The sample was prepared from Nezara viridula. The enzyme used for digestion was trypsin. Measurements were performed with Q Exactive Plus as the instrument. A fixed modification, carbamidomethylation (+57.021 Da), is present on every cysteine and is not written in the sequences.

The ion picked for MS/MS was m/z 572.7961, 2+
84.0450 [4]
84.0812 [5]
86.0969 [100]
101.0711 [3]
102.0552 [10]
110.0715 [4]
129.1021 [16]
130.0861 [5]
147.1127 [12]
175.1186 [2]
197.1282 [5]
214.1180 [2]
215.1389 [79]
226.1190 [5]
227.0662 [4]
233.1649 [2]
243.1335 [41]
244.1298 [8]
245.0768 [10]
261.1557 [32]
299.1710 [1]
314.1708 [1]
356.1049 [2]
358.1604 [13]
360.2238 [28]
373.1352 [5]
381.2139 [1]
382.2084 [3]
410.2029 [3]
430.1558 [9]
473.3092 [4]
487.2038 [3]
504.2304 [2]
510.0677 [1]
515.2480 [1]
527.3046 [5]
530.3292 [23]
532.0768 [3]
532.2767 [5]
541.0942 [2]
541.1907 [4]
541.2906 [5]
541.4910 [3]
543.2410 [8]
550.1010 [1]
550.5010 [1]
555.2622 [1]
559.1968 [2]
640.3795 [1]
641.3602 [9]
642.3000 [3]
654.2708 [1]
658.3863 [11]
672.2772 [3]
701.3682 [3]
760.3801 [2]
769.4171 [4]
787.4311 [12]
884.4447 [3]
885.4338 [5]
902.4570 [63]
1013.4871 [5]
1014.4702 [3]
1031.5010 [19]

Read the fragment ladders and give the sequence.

The precursor is at m/z 572.7961, its charge is 2+, and its neutral mass is 1143.578 Da.

y ions in order from the C-terminus, measured from water plus a proton (19.018):
y1 147.1127: +128.0949 = K
y2 261.1557: +114.0430 = N
y3 360.2238: +99.0681 = V
y4 473.3092: +113.0854 = L/I
y5 530.3292: +57.0200 = G
y6 658.3863: +128.0571 = Q
y7 787.4311: +129.0448 = E
y8 902.4570: +115.0259 = D
y9 1031.5010: +129.0440 = E
How far from the last y ion to MH+? 113.08 = L/I

b ions, from the N-terminus, starting at a proton (1.007):
b2 243.1335: +242.1262 = a gap, perhaps E + L/I, or K + N
b3 358.1604: +115.0269 = D
b4 487.2038: +129.0434 = E
b6 672.2772: +185.0734 = a gap, perhaps A + N, or G + Q

The matched sequence, LEDEQGIVNK, has a theoretical mass of 1143.577 Da. The mass differences alone cannot distinguish L from I.

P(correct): 99%
Matched peaks:
147.1127	y1
261.1557	y2
360.2238	y3
473.3092	y4
530.3292	y5
658.3863	y6
787.4311	y7
902.4570	y8
1031.5010	y9
243.1335	b2
358.1604	b3
487.2038	b4
672.2772	b6
129.1021	y1-H2O
130.0861	y1-NH3
244.1298	y2-NH3
641.3602	y6-NH3
769.4171	y7-H2O
885.4338	y8-NH3
1013.4871	y9-H2O
1014.4702	y9-NH3
654.2708	b6-H2O
215.1389	a2
214.1180	VN internal
227.0662	ED-H2O internal
245.0768	ED internal
299.1710	QGI internal
373.1352	DEQ internal
430.1558	DEQG internal
84.0450	Imm-E-H2O
84.0812	Imm-K-NH3
86.0969	Imm-L/I
101.0711	Imm-Q
102.0552	Imm-E